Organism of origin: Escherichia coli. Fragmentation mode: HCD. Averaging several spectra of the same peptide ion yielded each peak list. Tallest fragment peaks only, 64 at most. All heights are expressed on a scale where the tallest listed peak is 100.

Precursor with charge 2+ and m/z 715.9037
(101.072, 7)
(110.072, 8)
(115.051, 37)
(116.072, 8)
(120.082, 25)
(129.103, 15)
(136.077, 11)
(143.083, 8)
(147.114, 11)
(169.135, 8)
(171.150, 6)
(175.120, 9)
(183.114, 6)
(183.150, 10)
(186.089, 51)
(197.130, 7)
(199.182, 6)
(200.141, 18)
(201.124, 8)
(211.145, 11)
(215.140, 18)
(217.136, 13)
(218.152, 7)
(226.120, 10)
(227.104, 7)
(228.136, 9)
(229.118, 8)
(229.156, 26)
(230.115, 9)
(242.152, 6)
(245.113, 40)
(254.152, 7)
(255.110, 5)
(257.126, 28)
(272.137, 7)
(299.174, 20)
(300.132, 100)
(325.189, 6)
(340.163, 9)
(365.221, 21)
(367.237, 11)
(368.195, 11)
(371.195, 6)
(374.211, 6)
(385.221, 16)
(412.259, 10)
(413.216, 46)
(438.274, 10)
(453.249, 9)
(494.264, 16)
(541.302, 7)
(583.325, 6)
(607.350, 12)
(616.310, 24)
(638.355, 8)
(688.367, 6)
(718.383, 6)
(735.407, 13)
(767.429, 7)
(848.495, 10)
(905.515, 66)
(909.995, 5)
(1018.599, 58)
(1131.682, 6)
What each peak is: 147.114 -> y1, 218.152 -> y2, 365.221 -> y3, 494.264 -> y4, 607.350 -> y5, 735.407 -> y6, 848.495 -> y7, 905.515 -> y8, 1018.599 -> y9, 1131.682 -> y10, 115.051 -> b1, 186.089 -> b2, 300.132 -> b3, 413.216 -> b4, 583.325 -> b6, 129.103 -> y1-18, 200.141 -> y2-18, 201.124 -> y2-17, 718.383 -> y6-17, 272.137 -> a3, 385.221 -> a4, 228.136 -> internal NI, 242.152 -> internal IQ, 299.174 -> internal ANI, 371.195 -> internal QIE, 412.259 -> internal ANII, 101.072 -> imm. Q, 120.082 -> imm. F
Possible sequences:
- (+43.01)-AANIIGIQIEFAK (prob. 0.99)
Mods: carbamylation on the N-terminus
Molecular formula: C65H107N17O19
Matched intensity: 61%
Protein match: Large ribosomal subunit protein uL15 (rplO, P02413)
Residues: 97-109
Organism: Escherichia coli
Residues the ladder does not order: none